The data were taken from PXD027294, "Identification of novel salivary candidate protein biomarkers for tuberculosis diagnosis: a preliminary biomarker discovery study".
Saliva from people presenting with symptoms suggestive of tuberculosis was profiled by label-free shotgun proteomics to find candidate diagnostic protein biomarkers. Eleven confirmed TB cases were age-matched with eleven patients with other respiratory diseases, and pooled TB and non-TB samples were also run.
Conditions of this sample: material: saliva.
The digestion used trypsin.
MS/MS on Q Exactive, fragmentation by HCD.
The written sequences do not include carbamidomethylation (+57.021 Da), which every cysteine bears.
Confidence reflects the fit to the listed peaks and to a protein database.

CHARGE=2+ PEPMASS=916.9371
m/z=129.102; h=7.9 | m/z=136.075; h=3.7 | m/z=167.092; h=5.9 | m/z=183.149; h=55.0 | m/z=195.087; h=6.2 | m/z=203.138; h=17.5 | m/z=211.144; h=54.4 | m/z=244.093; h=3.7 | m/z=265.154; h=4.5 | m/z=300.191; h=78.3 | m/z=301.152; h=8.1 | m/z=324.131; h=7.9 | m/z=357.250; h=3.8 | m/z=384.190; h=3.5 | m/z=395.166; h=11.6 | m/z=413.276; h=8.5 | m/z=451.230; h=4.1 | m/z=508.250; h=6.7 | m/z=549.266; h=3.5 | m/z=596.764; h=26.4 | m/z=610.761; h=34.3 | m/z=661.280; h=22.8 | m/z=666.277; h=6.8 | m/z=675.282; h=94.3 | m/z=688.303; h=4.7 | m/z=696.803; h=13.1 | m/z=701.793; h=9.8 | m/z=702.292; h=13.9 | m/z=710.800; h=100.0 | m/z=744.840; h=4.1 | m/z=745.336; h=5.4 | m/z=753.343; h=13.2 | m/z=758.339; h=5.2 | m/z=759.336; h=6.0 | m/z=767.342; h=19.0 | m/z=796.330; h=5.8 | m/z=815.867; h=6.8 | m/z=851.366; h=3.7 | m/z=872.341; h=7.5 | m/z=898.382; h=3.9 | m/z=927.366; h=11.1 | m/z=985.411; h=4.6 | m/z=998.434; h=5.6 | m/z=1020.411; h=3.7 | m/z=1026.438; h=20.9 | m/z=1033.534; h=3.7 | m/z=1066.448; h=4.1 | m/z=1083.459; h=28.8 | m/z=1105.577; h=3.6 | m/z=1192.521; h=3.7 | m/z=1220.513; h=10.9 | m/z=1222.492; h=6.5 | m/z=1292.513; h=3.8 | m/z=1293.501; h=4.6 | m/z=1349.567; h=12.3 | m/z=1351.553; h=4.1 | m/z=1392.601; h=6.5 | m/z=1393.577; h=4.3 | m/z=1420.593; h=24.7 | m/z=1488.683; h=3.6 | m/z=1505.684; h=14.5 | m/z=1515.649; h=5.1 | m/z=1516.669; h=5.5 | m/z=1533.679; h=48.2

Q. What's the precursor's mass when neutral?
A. Neutral mass = 2 × (m/z − 1.00728) = 1831.860 Da.

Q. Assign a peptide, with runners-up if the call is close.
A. KGDTFSCMVGHEALPLA - 99%

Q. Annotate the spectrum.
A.
167.092  int GH-28
183.149  int LP-28
195.087  int GH
203.138  y2
211.144  int LP
300.191  y3
301.152  b3
324.131  int GHE
384.190  b4-18
395.166  int GHEA
413.276  y4
451.230  int HEAL
549.266  b5
610.761  b11^2
666.277  b12-18^2
675.282  b12^2
701.793  b13-18^2
702.292  b13-17^2
710.800  b13^2
758.339  b14-18^2
767.342  b14^2
796.330  b7
815.867  b15^2
927.366  b8
998.434  a9
1026.438  b9
1083.459  b10
1192.521  a11
1220.513  b11
1349.567  b12
1392.601  a13
1420.593  b13
1505.684  a14
1533.679  b14

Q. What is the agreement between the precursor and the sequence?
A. The deviation from the calculated m/z of 916.9371 is 0.0 ppm.